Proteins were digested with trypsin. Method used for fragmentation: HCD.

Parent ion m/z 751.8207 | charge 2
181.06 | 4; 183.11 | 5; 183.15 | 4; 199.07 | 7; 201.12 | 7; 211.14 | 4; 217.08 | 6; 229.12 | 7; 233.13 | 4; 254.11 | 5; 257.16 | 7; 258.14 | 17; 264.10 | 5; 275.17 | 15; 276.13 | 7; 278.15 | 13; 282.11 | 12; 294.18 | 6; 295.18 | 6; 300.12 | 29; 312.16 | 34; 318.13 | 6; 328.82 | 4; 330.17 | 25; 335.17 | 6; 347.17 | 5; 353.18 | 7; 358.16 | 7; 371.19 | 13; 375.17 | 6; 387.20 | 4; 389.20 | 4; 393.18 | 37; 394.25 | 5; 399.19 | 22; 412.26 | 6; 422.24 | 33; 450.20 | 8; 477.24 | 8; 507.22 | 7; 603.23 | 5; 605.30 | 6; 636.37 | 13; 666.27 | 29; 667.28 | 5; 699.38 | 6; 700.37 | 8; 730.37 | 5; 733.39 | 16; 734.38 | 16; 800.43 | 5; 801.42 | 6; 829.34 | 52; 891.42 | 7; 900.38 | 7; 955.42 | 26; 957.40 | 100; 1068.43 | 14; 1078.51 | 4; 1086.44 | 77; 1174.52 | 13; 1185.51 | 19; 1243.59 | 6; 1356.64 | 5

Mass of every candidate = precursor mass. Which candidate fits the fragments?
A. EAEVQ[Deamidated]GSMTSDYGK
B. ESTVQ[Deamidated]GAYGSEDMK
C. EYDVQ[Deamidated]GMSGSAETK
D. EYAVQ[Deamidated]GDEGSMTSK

Choice B (ESTVQ[Deamidated]GAYGSEDMK). b and y ions matched in the spectrum: 0 for A, 10 for B, 0 for C and 0 for D.

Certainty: near certain
Ion assignments: y2+ +MK = 278.15, y3+ +D = 393.18, y6+ +GSE = 666.27, y7+ +Y = 829.34, y8+ +A = 900.38, y9+ +G = 957.40, y10+ +Q[Deamidated] = 1086.44, y11+ +V = 1185.51, b2+ +ES = 217.08, b3+ +T = 318.13, y3-H2O+ = 375.17, y10-H2O+ = 1068.43, b2-H2O+ = 199.07, b3-H2O+ = 300.12, b4-H2O+ = 399.19, int. TV-H2O = 183.11, int. TV = 201.12, int. VQ[Deamidated] = 229.12, int. TVQ[Deamidated]-H2O = 312.16, int. TVQ[Deamidated] = 330.17